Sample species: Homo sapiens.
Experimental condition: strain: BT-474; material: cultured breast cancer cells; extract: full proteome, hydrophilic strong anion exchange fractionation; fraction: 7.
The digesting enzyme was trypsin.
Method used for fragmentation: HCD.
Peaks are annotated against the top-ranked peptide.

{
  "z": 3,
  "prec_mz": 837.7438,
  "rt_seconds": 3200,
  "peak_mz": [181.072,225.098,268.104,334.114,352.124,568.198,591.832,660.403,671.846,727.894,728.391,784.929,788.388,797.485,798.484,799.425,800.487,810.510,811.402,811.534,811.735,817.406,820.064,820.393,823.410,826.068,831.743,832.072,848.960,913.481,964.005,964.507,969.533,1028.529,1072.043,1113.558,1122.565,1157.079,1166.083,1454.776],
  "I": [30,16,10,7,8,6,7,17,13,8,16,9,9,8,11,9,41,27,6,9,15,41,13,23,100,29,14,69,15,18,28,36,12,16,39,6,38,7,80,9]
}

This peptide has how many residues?
Residues: 22.

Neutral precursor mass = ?
2510.210 Da = 3 × (m/z − 1.00728).

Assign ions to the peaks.
y(6) 660.403, y(9) 969.533, y(11)++ 591.832, y(12)++ 671.846, y(13)++ 728.391, y(14)++ 784.929, y(15)++ 848.960, y(16)++ 913.481, y(17)++ 964.005, y(18)++ 1028.529, y(19)++ 1072.043, y(20)++ 1122.565, y(21)++ 1166.083, b(1) 181.072, b(2) 268.104, y(20)-H2O++ 1113.558, y(21)-H2O++ 1157.079, precursor-H2O+++ 831.743, precursor-NH3+++ 832.072, y(17)++ M+1 964.507

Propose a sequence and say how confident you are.
(carb)-HSTSETEQLLC(cam)GRPPDLTALSR [0.99]

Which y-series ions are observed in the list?
y6, y9, y11, y12, y13, y14, y15, y16, y17, y18, y19, y20 and y21.

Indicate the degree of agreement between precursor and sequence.
The calculated value is m/z 837.7467, and the resulting error is -3.5 ppm.

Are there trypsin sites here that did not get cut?
Count: 0.

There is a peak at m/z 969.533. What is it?
m/z 969.533 = y(9); the last 9 residues (PPDLTALSR), charge 1+.